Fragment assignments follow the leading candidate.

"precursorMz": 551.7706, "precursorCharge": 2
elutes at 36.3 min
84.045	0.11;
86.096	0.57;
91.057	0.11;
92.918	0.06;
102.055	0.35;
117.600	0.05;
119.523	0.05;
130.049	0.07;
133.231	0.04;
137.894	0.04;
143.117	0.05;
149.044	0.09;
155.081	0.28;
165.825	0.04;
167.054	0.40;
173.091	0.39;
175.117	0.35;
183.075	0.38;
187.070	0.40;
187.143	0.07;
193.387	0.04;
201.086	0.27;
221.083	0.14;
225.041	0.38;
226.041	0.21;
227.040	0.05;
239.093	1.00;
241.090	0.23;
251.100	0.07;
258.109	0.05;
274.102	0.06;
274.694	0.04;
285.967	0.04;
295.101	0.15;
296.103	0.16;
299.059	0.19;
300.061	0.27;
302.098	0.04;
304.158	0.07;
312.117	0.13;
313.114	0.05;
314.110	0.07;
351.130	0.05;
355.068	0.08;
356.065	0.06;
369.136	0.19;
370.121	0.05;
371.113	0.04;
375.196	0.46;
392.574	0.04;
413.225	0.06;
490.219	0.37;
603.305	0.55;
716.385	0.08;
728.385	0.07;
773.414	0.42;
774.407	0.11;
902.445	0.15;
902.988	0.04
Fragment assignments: y_1 +R 175.117 | y_2 +E 304.158 | y_3 +A 375.196 | y_4 +D 490.219 | y_5 +L 603.305 | y_6 +L 716.385 | y_7 +G 773.414 | y_8 +E 902.445 | b_2 +EA 201.086 | b_2-H2O 183.075 | b_3-H2O 312.117 | b_4-H2O 369.136 | a_1 102.055 | a_2 173.091 | int(EG) 187.070 | int(AEG) 258.109 | immonium E-H2O 84.045 | immonium L/I 86.096
Best match: EAEGLLDAER
Chance of being right: 0.99
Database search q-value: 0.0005
From protein: Putative Response regulator (NITMOv2_1850, A0A0K2GBE2)
Position in protein: 167-176
Taxon: Nitrospira moscoviensis
Observed mass: 1101.527 Da

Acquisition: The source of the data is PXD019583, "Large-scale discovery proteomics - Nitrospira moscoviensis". The sample was prepared from Nitrospira moscoviensis. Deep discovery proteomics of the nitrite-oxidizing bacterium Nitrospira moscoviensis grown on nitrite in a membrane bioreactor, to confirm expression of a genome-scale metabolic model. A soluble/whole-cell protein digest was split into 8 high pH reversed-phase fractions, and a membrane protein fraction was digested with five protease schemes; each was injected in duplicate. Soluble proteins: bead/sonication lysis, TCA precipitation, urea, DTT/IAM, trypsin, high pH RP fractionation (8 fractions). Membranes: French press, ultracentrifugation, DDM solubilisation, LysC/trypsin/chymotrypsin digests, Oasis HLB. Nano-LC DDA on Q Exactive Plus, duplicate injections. Sample details: run type: fraction series; strain: M-1; genome: NZ_CP011801.1; material: cells; medium: NOB mineral salts medium with nitrite; setting: membrane bioreactor, steady state; extract: soluble protein fraction, high pH reversed-phase fractionated; fraction: high pH fraction 1. The protease used was trypsin.